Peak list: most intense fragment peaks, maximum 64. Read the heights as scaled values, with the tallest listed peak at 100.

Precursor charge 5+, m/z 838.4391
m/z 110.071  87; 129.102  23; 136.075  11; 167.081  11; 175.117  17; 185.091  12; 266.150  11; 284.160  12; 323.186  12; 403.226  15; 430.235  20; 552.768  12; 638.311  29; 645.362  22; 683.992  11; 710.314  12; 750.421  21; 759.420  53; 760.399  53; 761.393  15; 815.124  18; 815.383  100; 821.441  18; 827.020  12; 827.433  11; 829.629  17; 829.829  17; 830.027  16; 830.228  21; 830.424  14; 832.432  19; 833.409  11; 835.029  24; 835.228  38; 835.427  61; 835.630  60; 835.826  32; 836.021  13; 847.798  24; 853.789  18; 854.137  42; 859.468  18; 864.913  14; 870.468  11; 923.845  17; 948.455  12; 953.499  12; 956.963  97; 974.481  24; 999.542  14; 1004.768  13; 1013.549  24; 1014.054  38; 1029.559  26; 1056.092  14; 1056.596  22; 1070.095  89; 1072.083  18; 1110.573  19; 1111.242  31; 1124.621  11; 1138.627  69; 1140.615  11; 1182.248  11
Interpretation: IKLEAERFENLREIGNLLHPSVPISNDEDVDNKVER (prob. 90%)
Modified residues: none
Molecular formula: C181H295N53O61
Error: -0.5 ppm
Cleavages seen: 13 of 35
Species: Homo sapiens
Order taken from the database: I1-R12, E13-L17, P20-S21, P23-I24, S25-E28, N32-K33, V34-E35
Peak labels: y1 at 175.117, y3 at 403.226, y5 at 645.362, y5^2+ at 323.186, y6 at 760.399, y7 at 859.468, y7^2+ at 430.235, y8 at 974.481, y12^2+ at 710.314, y14^2+ at 815.383, y15^2+ at 864.913, y17^2+ at 956.963, y17^3+ at 638.311, y18^3+ at 683.992, b12^2+ at 750.421, b17^2+ at 1013.549, b18^2+ at 1070.095, b19^2+ at 1138.627, b19^3+ at 759.420, b22^3+ at 853.789, b24^3+ at 923.845, b29^3+ at 1110.573, y17-NH3^2+ at 948.455, prec-NH3^5+ at 835.029, int. PS-H2O at 167.081, int. PS at 185.091, int. PSV-H2O at 266.150, int. PSV at 284.160, immonium H at 110.071, prec-NH3^5+ isotope at 835.228, prec-NH3^5+ 2nd isotope at 835.427, prec-NH3^5+ 3rd isotope at 835.630, b17^2+ isotope at 1014.054

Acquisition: Sample origin: Homo sapiens. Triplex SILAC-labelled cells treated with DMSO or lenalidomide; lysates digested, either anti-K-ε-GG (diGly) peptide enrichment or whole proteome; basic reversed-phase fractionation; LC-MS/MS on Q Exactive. Conditions of this sample: extract: whole proteome; method: triplex SILAC (light/medium/heavy), basic reversed-phase fractionation, Q Exactive; silac mix: light lenalidomide 1 uM, medium lenalidomide 10 uM, heavy DMSO; fraction: 19. Protease for the digest: trypsin. These are HCD spectra.